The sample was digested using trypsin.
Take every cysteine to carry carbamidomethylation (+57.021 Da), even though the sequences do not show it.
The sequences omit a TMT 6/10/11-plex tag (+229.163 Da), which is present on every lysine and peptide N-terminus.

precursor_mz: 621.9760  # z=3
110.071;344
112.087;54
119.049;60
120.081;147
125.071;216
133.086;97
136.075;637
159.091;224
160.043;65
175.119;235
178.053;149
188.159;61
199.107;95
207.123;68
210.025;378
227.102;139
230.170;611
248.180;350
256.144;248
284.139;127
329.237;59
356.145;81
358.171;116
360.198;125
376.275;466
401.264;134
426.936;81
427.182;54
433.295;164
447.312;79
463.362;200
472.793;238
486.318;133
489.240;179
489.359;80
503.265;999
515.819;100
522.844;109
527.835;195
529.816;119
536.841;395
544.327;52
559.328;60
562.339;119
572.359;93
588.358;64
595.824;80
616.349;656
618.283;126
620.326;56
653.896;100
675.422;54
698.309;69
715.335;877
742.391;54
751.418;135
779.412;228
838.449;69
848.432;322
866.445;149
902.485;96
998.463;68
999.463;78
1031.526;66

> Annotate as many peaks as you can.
{"175.119": "y1", "360.198": "y3", "489.240": "y4", "618.283": "y5", "715.335": "y6", "358.171": "y6^2+", "998.463": "y8", "503.265": "b3", "616.349": "b4", "779.412": "b5", "866.445": "b6", "698.309": "y6-17", "848.432": "b6-18", "588.358": "a4", "751.418": "a5", "838.449": "a6", "199.107": "int PE-28", "227.102": "int PE", "256.144": "int PW-28", "284.139": "int PW", "356.145": "int PEE", "427.182": "int PEEA", "112.087": "immonium R-17", "136.075": "immonium Y", "159.091": "immonium W", "230.170": "cleaved tag", "999.463": "y8 isotope"}

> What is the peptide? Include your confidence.
TGDLYSPWPEEANR
Estimated probability: 0.99

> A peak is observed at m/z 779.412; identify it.
Peak at m/z 779.412, assigned b5: the first 5 residues (TGDLY), charge 1+.

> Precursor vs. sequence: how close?
Taking 621.9740 as the calculated m/z, the error equals +3.2 ppm.